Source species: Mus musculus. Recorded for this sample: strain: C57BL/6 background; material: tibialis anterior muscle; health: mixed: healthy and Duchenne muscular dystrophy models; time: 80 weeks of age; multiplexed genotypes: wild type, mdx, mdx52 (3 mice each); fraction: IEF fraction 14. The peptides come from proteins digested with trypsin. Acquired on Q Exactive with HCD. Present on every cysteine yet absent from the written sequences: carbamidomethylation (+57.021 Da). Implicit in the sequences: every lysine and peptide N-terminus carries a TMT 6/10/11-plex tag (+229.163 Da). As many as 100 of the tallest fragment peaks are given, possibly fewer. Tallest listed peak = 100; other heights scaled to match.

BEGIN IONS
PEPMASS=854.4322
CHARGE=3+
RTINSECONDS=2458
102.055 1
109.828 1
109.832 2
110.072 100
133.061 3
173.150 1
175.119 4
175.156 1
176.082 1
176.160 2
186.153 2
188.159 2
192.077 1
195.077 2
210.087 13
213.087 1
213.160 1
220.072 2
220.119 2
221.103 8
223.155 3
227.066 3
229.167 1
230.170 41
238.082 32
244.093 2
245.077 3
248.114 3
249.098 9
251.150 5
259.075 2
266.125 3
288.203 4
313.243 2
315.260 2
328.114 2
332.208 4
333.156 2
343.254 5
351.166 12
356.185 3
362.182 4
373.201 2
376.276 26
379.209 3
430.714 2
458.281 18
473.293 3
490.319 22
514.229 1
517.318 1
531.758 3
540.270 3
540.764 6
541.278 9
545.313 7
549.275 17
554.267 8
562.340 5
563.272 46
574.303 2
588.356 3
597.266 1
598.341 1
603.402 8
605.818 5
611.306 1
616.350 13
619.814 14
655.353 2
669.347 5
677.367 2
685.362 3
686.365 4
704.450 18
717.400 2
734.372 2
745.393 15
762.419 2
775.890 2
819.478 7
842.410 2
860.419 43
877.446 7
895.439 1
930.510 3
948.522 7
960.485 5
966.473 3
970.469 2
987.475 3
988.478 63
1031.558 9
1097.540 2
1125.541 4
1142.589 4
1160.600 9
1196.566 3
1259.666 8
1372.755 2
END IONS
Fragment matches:
376.28 → y1 +K
490.32 → y2 +N
603.40 → y3 +L
704.45 → y4 +T
819.48 → y5 +D
948.52 → y6 +E
343.25 → b1 +L
458.28 → b2 +D
545.31 → b3 +S
616.35 → b4 +A
745.39 → b5 +E
860.42 → b6 +D
988.48 → b7 +Q
1125.54 → b8 +H
563.27 → b8 2+
619.81 → b9 2+ +L
669.35 → b10 2+ +V
473.29 → y2-NH3
930.51 → y6-H2O
1031.56 → y7-CH4SO
1160.60 → y8-CH4SO
1259.67 → y9-CH4SO
1372.76 → y10-CH4SO
598.34 → b4-H2O
842.41 → b6-H2O
970.47 → b7-H2O
554.27 → b8-H2O 2+
611.31 → b9-NH3 2+
315.26 → a1
517.32 → a3
588.36 → a4
717.40 → a5
960.49 → a7
1097.54 → a8
213.16 → int LV
223.16 → int HL-CO
227.07 → int ED-H2O
244.09 → int DQ
245.08 → int ED
251.15 → int HL
266.13 → int QH
379.21 → int QHL
102.06 → imm. E
110.07 → imm. H
230.17 → whole tag
Candidate: LDSAEDQHLVEM[Oxidation]EDTLNK (0.99)
Theoretical neutral mass: 2560.2732 Da | Mass error: +0.6 ppm | Intensity explained: 71% | Bonds covered: 16 of 17 | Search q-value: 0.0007